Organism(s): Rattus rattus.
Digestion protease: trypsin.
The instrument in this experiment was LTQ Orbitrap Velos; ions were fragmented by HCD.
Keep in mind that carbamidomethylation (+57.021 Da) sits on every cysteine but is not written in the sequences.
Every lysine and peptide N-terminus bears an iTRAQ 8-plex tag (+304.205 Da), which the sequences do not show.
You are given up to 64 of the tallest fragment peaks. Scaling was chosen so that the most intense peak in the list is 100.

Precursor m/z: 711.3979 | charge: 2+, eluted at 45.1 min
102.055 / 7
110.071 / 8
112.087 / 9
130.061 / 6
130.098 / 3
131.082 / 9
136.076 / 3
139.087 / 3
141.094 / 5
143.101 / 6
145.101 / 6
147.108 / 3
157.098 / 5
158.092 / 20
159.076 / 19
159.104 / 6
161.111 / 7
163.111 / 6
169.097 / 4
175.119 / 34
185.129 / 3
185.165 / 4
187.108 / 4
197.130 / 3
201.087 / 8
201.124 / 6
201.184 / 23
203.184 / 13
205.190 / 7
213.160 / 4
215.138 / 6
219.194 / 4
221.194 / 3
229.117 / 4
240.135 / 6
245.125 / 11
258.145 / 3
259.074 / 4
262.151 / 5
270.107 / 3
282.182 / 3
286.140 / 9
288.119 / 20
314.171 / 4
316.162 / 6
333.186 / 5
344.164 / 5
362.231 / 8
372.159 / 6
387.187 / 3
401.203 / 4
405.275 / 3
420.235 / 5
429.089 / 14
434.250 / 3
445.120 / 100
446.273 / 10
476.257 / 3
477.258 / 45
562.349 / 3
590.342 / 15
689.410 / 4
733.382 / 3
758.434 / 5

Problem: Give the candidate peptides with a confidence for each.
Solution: GDLVSAEIASR, high, 99%

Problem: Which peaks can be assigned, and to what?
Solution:
mz,ion
477.258,b(2)
175.119,y(1)
288.119,int. SAE
158.092,y(1)-NH3
590.342,b(3)
245.125,y(2)-NH3
446.273,y(4)
112.087,immonium R-NH3
362.231,b(1)
102.055,immonium E
240.135,int. VSA-H2O
316.162,y(3)-NH3
262.151,y(2)
333.186,y(3)
758.434,b(5)-H2O
689.410,b(4)
401.203,int. SAEI
314.171,int. AEI
562.349,a(3)
258.145,int. VSA
733.382,y(7)
270.107,int. SAE-H2O
387.187,int. VSAE

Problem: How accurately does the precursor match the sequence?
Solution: The expected m/z is 711.3987, making the error -1.1 ppm.